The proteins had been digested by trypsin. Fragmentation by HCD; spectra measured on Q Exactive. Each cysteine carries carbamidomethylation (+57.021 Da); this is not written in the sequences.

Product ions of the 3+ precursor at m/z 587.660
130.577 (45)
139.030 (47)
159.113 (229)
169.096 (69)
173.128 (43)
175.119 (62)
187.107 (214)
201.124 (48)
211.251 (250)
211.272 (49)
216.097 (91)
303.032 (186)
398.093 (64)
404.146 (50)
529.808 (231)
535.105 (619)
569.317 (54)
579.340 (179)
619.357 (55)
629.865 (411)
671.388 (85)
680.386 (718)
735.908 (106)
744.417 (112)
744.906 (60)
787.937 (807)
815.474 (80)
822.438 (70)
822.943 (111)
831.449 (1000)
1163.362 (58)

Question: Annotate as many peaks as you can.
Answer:
175.119 y1 +R
619.357 y5
815.474 y7 +PV
529.808 y9²⁺ +SR
579.340 y10²⁺ +V
629.865 y11²⁺ +T
680.386 y12²⁺ +T
744.417 y13²⁺ +Q
787.937 y14²⁺ +S
831.449 y15²⁺ +S
187.107 b2 +VS
671.388 y12-H2O²⁺
735.908 y13-NH3²⁺
822.438 y15-H2O²⁺
822.943 y15-NH3²⁺
169.096 b2-H2O
159.113 a2
173.128 internal TV-CO
201.124 internal TV
216.097 internal SQ

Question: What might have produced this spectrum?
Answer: VSSQTTVSRPVTFVPR (prob. 99%)

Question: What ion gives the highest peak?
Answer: The ion y15²⁺ accounts for m/z 831.449: the last 15 residues (SSQTTVSRPVTFVPR), charge 2+.

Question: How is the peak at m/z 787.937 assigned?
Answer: For m/z 787.937, the assignment is y14²⁺: the last 14 residues (SQTTVSRPVTFVPR), charge 2+.